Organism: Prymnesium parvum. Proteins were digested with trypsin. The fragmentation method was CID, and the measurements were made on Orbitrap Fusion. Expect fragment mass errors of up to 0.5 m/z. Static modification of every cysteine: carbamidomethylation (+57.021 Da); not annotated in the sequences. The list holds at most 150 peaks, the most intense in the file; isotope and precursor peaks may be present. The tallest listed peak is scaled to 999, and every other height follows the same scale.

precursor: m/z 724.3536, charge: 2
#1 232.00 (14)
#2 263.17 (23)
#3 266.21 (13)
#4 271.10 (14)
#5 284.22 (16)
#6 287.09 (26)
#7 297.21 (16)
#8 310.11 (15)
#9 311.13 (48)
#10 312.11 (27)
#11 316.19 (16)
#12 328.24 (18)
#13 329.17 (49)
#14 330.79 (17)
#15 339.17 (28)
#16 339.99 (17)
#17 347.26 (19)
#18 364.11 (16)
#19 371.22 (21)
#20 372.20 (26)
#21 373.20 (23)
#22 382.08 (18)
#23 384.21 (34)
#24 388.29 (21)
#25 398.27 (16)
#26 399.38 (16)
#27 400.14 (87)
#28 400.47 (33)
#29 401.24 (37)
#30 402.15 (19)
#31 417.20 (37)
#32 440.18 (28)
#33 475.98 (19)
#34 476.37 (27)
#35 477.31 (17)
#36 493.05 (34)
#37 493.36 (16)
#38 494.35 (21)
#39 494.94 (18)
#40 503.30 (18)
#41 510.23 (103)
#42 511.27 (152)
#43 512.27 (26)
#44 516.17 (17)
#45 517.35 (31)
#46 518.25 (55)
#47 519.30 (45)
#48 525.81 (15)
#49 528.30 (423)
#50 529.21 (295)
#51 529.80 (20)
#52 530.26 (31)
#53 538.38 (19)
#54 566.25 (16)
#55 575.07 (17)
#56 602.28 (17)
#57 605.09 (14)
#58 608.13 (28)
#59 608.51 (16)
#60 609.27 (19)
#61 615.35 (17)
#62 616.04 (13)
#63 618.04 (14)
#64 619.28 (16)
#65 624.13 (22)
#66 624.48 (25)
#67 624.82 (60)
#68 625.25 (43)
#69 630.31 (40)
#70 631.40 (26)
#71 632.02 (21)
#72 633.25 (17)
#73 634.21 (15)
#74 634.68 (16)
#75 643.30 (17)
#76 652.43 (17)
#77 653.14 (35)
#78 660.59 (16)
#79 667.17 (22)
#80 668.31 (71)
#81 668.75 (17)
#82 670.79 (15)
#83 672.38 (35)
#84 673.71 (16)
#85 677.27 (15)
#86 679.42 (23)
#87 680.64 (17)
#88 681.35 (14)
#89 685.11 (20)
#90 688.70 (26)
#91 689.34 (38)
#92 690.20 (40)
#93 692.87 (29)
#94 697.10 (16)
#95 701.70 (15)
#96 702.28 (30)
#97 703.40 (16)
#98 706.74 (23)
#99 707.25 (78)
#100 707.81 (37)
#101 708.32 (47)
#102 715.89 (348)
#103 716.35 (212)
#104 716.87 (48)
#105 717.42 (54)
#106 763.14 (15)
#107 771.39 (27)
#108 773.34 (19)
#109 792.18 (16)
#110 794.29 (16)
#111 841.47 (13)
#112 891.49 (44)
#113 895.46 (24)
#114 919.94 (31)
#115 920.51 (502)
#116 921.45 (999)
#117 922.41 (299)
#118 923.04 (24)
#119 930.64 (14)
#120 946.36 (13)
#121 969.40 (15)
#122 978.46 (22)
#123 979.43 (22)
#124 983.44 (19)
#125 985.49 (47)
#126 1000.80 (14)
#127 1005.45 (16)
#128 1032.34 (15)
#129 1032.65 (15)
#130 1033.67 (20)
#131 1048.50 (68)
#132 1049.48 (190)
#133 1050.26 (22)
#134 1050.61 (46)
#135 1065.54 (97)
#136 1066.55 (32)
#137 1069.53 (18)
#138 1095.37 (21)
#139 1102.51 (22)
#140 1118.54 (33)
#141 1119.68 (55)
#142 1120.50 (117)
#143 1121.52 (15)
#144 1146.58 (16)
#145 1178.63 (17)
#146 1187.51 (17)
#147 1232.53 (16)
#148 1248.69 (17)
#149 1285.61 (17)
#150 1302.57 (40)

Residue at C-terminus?
It is lysine (K).

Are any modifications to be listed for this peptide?
No, none.

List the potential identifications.
LSQAQPDTMESLK
Conf.: confident

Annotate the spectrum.
311.13 = b3-H2O, 329.17 = b3, 372.20 = a4, 400.14 = b4, 476.37 = y4, 510.23 = b5-H2O, 511.27 = b5-NH3, 512.27 = b5-NH3 M+1, 528.30 = b5, 625.25 = b6, 920.51 = y8, 1048.50 = y9, 1102.51 = y10-NH3